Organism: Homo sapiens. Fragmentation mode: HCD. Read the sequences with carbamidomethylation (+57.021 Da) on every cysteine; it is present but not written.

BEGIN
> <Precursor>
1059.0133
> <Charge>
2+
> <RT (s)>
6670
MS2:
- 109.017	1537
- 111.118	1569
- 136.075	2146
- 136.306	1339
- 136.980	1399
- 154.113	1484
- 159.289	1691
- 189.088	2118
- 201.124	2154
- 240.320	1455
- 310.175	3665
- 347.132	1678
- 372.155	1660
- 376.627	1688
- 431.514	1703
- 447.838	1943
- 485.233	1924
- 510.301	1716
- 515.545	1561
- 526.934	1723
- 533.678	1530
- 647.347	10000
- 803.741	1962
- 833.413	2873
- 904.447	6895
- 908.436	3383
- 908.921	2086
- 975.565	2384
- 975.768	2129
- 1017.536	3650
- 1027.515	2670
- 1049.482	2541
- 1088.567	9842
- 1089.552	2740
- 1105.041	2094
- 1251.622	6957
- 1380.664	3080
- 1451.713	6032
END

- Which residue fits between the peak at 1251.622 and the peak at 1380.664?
  Spacing 129.042 -> glutamate (E), residue mass 129.043.

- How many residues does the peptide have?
  Number of residues: 20.

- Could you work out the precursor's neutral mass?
  Applying (m/z − 1.00728) × 2 yields 2116.012 Da.

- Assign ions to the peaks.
  310.175 is y2, 510.301 is y4, 647.347 is y5, 833.413 is y7, 904.447 is y8, 1017.536 is y9, 1088.567 is y10, 1251.622 is y11, 1380.664 is y12, 1451.713 is y13, 908.436 is y17^2, 189.088 is b2, 485.233 is b6-H2O, 201.124 is IS internal, 136.075 is immonium Y

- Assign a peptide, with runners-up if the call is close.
  STISGGYAEYALAADHTVYK
Est. probability: 99%

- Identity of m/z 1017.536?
  The m/z 1017.536 peak is y9, meaning the last 9 residues (LAADHTVYK), charge 1+.

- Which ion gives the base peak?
  Ion y5 is the peak at m/z 647.347: the last 5 residues (HTVYK), charge 1+.